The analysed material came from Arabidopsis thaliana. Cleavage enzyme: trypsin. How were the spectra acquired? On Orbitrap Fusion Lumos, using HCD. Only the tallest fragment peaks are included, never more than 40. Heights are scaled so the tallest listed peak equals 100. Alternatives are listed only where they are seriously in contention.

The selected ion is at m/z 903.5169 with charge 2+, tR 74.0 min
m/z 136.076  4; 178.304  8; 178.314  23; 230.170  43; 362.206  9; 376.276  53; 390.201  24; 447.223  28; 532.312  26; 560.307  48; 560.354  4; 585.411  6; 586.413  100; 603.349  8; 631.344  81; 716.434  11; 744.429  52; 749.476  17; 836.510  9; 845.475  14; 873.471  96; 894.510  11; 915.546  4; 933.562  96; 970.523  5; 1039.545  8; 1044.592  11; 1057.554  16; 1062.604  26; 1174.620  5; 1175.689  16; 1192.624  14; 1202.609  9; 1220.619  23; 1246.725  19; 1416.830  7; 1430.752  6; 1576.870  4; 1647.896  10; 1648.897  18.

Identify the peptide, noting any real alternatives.
1) [+229.1629]-C[+57.0215]GIAIEPSYPIK[+229.1629], probability 0.99

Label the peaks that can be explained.
- y3, 586.413
- y6, 933.562
- b6, 873.471
- b4, 631.344
- y1, 376.276
- b5, 744.429
- b3, 560.307
- intact tag, 230.170
- b2, 447.223
- y7, 1062.604
- a3, 532.312
- b1, 390.201
- b9, 1220.619
- y9, 1246.725
- y4, 749.476
- b8, 1057.554
- y8, 1175.689
- a6, 845.475
- a9, 1192.624
- y7-H2O, 1044.592
- precursor-H2O++, 894.510
- a5, 716.434
- a1, 362.206
- y5, 836.510
- b9-H2O, 1202.609
- b8-H2O, 1039.545
- a4, 603.349
- y11, 1416.830
- b11, 1430.752
- b7, 970.523
- imm. Y, 136.076
- y6-H2O, 915.546

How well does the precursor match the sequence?
Calculated m/z: 903.5154; error: +1.6 ppm.